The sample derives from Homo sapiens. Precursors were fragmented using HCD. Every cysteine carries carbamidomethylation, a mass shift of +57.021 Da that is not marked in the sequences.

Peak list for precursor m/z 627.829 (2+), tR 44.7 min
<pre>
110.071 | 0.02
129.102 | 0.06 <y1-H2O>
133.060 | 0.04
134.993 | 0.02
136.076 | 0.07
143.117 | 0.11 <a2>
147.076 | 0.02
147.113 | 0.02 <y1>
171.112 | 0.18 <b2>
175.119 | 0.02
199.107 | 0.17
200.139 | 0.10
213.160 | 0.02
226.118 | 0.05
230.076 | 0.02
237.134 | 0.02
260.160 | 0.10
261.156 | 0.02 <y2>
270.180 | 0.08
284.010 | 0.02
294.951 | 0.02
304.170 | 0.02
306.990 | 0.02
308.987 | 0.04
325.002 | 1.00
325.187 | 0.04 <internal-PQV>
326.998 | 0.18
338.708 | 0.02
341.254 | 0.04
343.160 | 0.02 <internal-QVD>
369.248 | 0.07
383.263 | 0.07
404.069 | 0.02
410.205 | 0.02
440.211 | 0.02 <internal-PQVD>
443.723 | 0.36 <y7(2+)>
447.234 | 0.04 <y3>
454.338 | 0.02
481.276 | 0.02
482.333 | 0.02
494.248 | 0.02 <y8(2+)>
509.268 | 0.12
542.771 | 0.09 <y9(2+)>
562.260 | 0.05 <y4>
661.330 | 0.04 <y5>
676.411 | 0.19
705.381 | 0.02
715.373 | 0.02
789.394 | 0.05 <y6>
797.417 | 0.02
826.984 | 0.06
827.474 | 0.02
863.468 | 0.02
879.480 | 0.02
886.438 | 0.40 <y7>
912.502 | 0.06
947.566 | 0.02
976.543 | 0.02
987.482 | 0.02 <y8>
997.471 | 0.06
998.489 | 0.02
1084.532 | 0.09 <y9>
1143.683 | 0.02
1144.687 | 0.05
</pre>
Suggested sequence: GLPTPQVDWNK [very likely]
Formula: C57H87N15O17
Theoretical neutral mass: 1253.6404 Da
Intensity explained: 35%
Bond coverage: 9 of 10
Protein: Neural cell adhesion molecule L1-like protein (CHL1, O00533)
Taxon: Homo sapiens
Neutral mass: 1253.643 Da
Order not shown by the fragments: G1-L2